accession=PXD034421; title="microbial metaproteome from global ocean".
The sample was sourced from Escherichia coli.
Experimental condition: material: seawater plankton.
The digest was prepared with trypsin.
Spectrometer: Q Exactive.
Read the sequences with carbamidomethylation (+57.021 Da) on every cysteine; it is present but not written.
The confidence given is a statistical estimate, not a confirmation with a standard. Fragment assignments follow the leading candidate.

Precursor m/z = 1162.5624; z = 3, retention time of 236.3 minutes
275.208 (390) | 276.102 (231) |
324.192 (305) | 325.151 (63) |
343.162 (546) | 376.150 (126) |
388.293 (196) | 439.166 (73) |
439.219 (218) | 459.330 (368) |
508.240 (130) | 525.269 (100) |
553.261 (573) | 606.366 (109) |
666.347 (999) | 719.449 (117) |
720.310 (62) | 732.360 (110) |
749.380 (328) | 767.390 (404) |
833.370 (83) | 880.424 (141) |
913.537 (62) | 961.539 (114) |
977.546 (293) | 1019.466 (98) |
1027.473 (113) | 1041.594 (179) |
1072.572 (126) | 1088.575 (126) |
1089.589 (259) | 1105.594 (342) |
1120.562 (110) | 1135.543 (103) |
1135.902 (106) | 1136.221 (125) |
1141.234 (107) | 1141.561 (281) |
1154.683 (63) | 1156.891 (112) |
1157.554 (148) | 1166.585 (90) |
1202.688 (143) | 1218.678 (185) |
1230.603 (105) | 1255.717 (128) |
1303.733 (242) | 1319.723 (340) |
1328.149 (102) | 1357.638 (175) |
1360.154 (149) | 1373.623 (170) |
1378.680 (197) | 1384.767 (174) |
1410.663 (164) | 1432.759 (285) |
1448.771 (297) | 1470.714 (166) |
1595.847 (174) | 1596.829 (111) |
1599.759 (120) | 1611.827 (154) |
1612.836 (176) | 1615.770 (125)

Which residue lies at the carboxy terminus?
Residue: lysine (K).

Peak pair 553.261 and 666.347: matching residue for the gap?
Peak-to-peak difference 113.086; matches leucine or isoleucine (L/I), residue mass 113.084.

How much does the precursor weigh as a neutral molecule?
3484.665 Da, from (m/z − 1.00728) × 3.

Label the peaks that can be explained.
275.21 [y2]; 388.29 [y3]; 459.33 [y4]; 606.37 [y5]; 719.45 [y6]; 977.55 [y8]; 1105.59 [y9]; 1218.68 [y10]; 1319.72 [y11]; 1448.77 [y12]; 1611.83 [y13]; 1360.15 [y22^2]; 1410.66 [y23^2]; 324.19 [b3]; 439.22 [b4]; 553.26 [b5]; 666.35 [b6]; 767.39 [b7]; 1027.47 [b9]; 1357.64 [b12]; 1470.71 [b13]; 1599.76 [b14]; 1019.47 [b17^2]; 913.54 [y8-CH4SO]; 1041.59 [y9-CH4SO]; 1088.58 [y9-NH3]; 1154.68 [y10-CH4SO]; 1384.77 [y12-CH4SO]; 1157.55 [y19-NH3^2]; 1328.15 [y22-CH4SO^2]; 1378.68 [y23-CH4SO^2]; 749.38 [b7-H2O]; 880.42 [b8-H2O]; 525.27 [a5]; 1141.23 [p-CH4SO^3]; 1156.89 [p-NH3^3]; 276.10 [int(M[Oxidation]Q)]; 343.16 [int(LDN)]; 439.17 [int(M[Oxidation]QY)]; 1141.56 [p-CH4SO^3 iso1]; 1612.84 [y13 iso1]

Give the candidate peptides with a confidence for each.
[Gln->pyro-Glu]-QVLDNLTMEKSDLEM[Oxidation]QYETLQEELM[Oxidation]ALKK
Estimated probability: 99%

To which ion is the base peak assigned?
That's b6 at m/z 666.347, in other words the first 6 residues (QVLDNL), charge 1+.

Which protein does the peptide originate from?
Keratin, type I cytoskeletal 9 (KRT9, P35527, Homo sapiens), residues 262 to 290.

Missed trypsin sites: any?
Missed after K10 and K28; count 2.

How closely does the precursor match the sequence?
The calculated m/z is 1162.5627, so the error is -0.3 ppm.